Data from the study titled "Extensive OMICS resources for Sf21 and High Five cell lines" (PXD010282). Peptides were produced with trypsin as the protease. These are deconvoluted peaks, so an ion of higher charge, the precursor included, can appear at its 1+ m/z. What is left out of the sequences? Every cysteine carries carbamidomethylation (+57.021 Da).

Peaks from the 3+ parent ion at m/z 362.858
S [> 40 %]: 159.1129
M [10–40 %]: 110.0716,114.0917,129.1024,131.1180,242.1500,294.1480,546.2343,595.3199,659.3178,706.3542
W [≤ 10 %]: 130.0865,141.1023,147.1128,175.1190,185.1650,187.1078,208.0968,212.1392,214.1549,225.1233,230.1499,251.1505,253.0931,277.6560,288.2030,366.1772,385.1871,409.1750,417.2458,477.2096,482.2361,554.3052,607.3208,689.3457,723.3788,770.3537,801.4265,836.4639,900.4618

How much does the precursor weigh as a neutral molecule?
By the relation M = (m/z − 1.00728) × 3, M is 1085.552 Da.

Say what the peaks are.
147.1128 y1+ | 294.1480 y2+ | 409.1750 y3+ | 546.2343 y4+ | 659.3178 y5+ | 900.4618 y7+ | 187.1078 b2+ | 129.1024 y1-H2O+ | 130.0865 y1-NH3+ | 230.1499 y2-CH4SO+ | 482.2361 y4-CH4SO+ | 595.3199 y5-CH4SO+ | 723.3788 y6-CH4SO+ | 770.3537 y6-NH3+ | 385.1871 y6-H2O++ | 836.4639 y7-CH4SO+ | 159.1129 a2+ | 214.1549 int. LQ-CO | 242.1500 int. LQ | 251.1505 int. LH | 253.0931 int. HD | 366.1772 int. LHD | 110.0716 immonium H

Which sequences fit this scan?
#1 SVLQLHDM(+15.99)K (99%)

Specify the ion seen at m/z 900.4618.
The peak at m/z 900.4618 is assigned to y7+, which represents the last 7 residues (LQLHDMK), charge 1+.